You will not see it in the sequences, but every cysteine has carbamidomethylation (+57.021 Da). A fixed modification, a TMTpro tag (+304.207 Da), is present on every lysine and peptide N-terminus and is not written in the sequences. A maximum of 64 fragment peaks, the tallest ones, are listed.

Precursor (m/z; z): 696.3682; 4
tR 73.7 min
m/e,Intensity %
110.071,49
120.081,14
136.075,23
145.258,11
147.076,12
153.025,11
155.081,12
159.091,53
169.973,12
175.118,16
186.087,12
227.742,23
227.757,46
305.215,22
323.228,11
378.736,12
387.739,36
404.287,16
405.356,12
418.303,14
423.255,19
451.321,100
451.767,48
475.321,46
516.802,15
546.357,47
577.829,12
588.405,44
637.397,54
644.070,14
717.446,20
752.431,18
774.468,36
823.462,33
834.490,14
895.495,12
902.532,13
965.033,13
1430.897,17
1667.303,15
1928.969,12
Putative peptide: GILEGAGAGAAGGSDAEVTAADWK [very likely]
Formula: C108[13C]14H194N28[15N]4O41 | Calculated monoisotopic mass: 2781.4430 Da | Error: +0.2 ppm | Cleavages seen: 9 of 23 | Source protein: Transport and Golgi organization protein 6 homolog (TANGO6, Q9C0B7) | Protein positions: 325-348 | Protein's organism: Homo sapiens
Fragment ions:
m/z 451.321: y1
m/z 637.397: y2
m/z 752.431: y3
m/z 823.462: y4
m/z 475.321: b2
m/z 588.405: b3
m/z 717.446: b4
m/z 774.468: b5
m/z 902.532: b7
m/z 186.087: GAG internal
m/z 159.091: imm(W)
m/z 305.215: whole tag

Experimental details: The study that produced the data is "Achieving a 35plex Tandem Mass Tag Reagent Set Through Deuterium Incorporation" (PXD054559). The biological material was derived from Homo sapiens. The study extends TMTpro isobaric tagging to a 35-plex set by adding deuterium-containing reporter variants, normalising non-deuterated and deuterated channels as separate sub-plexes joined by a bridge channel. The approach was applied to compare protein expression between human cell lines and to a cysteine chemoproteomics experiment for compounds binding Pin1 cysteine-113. Recorded for this sample: material: cells. Digested with trypsin. Frag. method: HCD.